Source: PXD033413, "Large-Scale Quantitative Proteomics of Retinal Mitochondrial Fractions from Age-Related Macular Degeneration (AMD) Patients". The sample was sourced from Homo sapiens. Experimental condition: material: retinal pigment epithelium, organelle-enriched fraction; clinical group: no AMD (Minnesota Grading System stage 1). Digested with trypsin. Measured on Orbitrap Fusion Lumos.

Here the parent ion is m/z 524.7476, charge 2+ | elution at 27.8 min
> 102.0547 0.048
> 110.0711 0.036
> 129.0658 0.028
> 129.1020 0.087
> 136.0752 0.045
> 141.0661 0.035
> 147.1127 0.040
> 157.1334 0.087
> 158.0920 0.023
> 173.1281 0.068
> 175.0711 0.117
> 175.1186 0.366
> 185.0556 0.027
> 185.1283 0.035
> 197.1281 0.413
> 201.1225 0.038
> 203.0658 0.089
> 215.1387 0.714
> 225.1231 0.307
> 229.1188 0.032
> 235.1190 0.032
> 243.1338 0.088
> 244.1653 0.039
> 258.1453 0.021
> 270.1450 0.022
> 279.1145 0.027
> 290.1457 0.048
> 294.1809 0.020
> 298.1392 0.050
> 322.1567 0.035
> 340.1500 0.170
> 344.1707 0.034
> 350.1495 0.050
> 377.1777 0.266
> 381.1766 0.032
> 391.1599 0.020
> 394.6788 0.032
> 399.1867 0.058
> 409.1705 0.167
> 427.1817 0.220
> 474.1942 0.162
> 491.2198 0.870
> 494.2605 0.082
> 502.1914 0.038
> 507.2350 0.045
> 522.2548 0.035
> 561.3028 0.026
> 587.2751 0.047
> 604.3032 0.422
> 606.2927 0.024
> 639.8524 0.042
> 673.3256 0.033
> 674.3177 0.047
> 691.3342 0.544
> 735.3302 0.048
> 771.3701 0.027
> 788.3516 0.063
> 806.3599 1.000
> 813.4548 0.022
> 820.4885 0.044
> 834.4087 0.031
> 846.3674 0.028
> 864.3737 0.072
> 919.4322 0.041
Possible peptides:
1) ELDSLNSDR, very high
Formula: C41H69N13O19 | Mass error: -2.5 ppm | Explained intensity: 74% | Bond coverage: 7 of 8 | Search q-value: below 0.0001 | From protein: D-beta-hydroxybutyrate dehydrogenase, mitochondrial (BDH1, Q02338) | Location: 98-106 | Measured neutral mass: 1047.481 Da | Residues the ladder does not order: E1-L2
Assigned peaks: 102.05: a1, 158.09: y1-NH3, 173.13: internal SL-CO, 175.07: internal DS-CO, 175.12: y1, 185.06: internal DS-H2O, 201.12: internal SL, 203.07: internal DS, 215.14: a2, 225.12: b2-H2O, 229.12: internal LD, 243.13: b2, 290.15: y2, 340.15: b3-H2O, 377.18: y3, 394.68: y7-H2O++, 427.18: b4-H2O, 474.19: y4-NH3, 491.22: y4, 587.28: y5-NH3, 604.30: y5, 673.33: y6-H2O, 691.33: y6, 788.35: y7-H2O, 806.36: y7